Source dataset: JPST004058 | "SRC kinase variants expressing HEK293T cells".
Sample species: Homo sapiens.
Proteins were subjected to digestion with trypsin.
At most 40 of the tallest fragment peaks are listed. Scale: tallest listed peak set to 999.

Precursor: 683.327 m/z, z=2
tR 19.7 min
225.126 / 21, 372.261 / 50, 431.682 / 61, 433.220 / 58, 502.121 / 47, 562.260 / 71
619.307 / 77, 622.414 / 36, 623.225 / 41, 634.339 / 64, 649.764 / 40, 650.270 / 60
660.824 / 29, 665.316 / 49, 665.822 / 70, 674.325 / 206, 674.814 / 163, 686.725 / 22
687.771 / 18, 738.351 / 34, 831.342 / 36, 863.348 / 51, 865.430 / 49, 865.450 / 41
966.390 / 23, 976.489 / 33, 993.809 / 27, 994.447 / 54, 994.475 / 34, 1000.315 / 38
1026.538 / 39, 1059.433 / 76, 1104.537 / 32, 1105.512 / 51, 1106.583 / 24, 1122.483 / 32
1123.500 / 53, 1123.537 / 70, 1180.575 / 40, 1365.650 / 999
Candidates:
* EIEEY[Phospho]IHKPK (confidence 99%)
Modifications: phosphorylation on Y5
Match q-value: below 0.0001
Protein match: Exosome RNA helicase MTR4 (MTREX, P42285)
Protein positions: 639-648
Neutral mass: 1364.639 Da
Marked peaks: 225.126 (b2-H2O), 372.261 (y3), 433.220 (y6^2), 502.121 (int. EEY[Phospho]), 562.260 (y8^2), 623.225 (int. EY[Phospho]IH), 634.339 (prec-H3PO4^2), 674.325 (prec-H2O^2), 674.814 (prec-NH3^2), 865.430 (y6), 994.475 (y7), 1105.512 (y8-H2O), 1122.483 (b8), 1123.500 (y8), 1365.650 (prec)